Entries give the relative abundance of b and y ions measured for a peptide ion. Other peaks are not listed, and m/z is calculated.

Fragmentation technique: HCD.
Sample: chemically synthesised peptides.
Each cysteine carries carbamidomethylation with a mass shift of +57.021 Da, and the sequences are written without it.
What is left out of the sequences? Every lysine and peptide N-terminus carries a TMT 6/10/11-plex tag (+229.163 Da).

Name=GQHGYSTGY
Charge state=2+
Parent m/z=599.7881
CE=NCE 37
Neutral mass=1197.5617
        Mass            I   assignment
     182.081           11           y1
     239.103           11           y2
     287.192            4           b1
     305.169          100         b4^2
     340.150            3           y3
     386.701           24         b5^2
     415.250           34           b2
     427.182            2           y4
     430.217           12         b6^2
     480.740            1         b7^2
     509.251            3         b8^2
     552.309           25           b3
     609.331           38           b4
     772.394           14           b5
     859.426            6           b6
    1017.495            1           b8
END

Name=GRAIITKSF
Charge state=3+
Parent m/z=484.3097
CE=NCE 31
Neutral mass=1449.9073
        Mass            I   assignment
     166.086           10           y1
     222.150           14         b2^2
     253.118           16           y2
     257.669            6         b3^2
     305.692            4         y3^2
     314.211            9         b4^2
     370.753            5         b5^2
     412.758            3         y5^2
     421.276            4         b6^2
     469.300           14         y6^2
     582.869            2         y8^2
     599.905            4         b7^2
     610.376          100           y3
     627.414            5           b4
     711.424           75           y4
     740.498            5           b5
     824.508           26           y5
     841.546            4           b6
     937.592            8           y6
    1008.629            4           y7
END

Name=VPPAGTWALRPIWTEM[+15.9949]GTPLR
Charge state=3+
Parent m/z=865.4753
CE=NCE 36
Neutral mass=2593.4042
        Mass            I   assignment
     175.119           16           y1
     329.239          100           b1
     385.256           12           y3
     426.291            2           b2
     543.325            8           y5
     639.880            8        b10^2
     651.403            2           b5
     690.360            2           y6
     744.948            2        b12^2
     752.450           10           b6
     837.988            2        b13^2
     888.512            2        b14^2
     938.530            4           b7
     953.033            6        b15^2
    1001.022            4        y17^2
    1009.567            6           b8
    1036.541            6        y18^2
    1085.067            8        y19^2
    1122.651            2           b9
    1133.594           31        y20^2
    1316.667            6          y11
END

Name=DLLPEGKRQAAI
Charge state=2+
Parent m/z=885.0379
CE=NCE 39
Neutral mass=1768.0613
        Mass            I   assignment
     345.197          100           b1
     458.281           69           b2
     486.811            7         y7^2
     558.336            6           y5
     571.365           47           b3
     599.859           22         y9^2
     656.401           14        y10^2
     684.424            6         b8^2
     712.943           18        y11^2
     783.972            3        b10^2
     797.461           10           b5
     819.491            6        b11^2
     972.615           19           y7
    1101.658            4           y8
    1198.711           46           y9
    1311.795           12          y10
    1424.879           15          y11
END

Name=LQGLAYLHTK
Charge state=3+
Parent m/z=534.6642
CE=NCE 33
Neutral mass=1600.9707
        Mass            I   assignment
     307.695           60         y3^2
     343.254            4           b1
     364.237            8         y4^2
     376.276           39           y1
     445.768            3         y5^2
     471.313            5           b2
     477.323          100           y2
     481.287            2         y6^2
     528.334           17           b3
     563.335            5         b8^2
     613.858            3         b9^2
     614.382           68           y3
     641.418           20           b4
     712.456           64           b5
     727.466            9           y4
     875.519           45           b6
     890.530            3           y5
     988.603           19           b7
END

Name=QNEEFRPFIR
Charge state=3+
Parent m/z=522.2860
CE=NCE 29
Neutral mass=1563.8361
        Mass            I   assignment
     120.081            4       imm(F)
     175.119           20           y1
     266.666            4         y4^2
     358.229            4           b1
     418.250          100         y6^2
     472.272            6           b2
     482.772           20         y7^2
     517.267           20         b6^2
     532.324           25           y4
     601.314           15           b3
     604.315            2         y9^2
     639.327           16         b8^2
     695.869           31         b9^2
     730.357           44           b4
     877.425            2           b5
END